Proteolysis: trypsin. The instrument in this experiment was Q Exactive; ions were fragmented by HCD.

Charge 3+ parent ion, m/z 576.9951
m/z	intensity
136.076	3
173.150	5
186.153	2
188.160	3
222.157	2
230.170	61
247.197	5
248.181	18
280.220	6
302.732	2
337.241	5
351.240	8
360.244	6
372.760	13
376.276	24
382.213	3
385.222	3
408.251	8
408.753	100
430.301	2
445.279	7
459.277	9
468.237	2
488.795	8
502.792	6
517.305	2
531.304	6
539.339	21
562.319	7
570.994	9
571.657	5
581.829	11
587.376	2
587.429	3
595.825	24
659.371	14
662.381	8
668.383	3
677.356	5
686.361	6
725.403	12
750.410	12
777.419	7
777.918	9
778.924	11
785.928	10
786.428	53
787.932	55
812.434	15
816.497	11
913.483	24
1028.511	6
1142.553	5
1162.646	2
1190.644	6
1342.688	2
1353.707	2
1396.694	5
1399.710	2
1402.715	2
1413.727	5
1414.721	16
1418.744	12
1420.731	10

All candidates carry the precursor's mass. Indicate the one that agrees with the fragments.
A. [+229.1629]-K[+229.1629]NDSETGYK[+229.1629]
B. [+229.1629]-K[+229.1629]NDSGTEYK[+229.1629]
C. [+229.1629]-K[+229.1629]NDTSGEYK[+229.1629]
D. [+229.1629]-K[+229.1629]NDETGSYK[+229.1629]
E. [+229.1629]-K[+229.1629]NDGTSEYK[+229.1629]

C, peptide [+229.1629]-K[+229.1629]NDTSGEYK[+229.1629]. Matching b and y ions: 13 for A, 16 for B, 19 for C, 13 for D and 15 for E.

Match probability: 99%
Peak labels:
- y1, 376.276
- y2, 539.339
- y3, 668.383
- y4, 725.403
- y5, 812.434
- y6, 913.483
- y7, 1028.511
- y8, 1142.553
- b1, 587.429
- b2^2, 351.240
- b3, 816.497
- b3^2, 408.753
- b4^2, 459.277
- b5^2, 502.792
- b6^2, 531.304
- b7, 1190.644
- b7^2, 595.825
- b8, 1353.707
- b8^2, 677.356
- a7, 1162.646
- precursor-H2O^3, 570.994
- imm. Y, 136.076
- cleaved tag, 230.170